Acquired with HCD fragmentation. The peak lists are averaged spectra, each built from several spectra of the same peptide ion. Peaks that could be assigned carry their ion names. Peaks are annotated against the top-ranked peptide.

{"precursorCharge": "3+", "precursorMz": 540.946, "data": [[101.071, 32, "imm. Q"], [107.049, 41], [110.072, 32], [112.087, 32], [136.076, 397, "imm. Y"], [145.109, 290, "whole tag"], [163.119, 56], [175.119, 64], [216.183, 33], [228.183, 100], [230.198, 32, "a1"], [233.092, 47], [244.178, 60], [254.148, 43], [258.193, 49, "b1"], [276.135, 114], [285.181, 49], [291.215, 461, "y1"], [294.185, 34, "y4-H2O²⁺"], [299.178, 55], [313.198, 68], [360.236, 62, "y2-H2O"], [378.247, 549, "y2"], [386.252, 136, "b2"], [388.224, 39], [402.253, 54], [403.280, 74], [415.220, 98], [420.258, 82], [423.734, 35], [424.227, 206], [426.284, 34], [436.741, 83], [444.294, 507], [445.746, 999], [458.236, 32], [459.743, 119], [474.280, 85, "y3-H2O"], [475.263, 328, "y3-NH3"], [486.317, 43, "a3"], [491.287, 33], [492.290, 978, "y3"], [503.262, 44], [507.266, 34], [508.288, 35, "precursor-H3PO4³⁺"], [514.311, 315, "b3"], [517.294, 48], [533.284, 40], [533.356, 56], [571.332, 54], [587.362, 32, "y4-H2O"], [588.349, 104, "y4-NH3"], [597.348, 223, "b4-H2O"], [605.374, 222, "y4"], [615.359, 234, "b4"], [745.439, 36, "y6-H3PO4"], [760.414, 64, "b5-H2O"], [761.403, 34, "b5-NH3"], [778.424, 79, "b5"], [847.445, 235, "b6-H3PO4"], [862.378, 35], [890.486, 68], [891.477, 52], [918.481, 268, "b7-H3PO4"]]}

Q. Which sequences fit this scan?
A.
* [+144.1021]-LQQTYS[+79.9663]ALNSK[+144.1021] | confident

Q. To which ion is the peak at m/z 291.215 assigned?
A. That peak, m/z 291.215, is y1: the last residue (K), charge 1+.

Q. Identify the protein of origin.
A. Ras GTPase-activating-like protein IQGAP1 (Iqgap1, Q9JKF1), residues 1506 to 1516.

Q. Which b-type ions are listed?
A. b1, b2, b3, b4 and b5.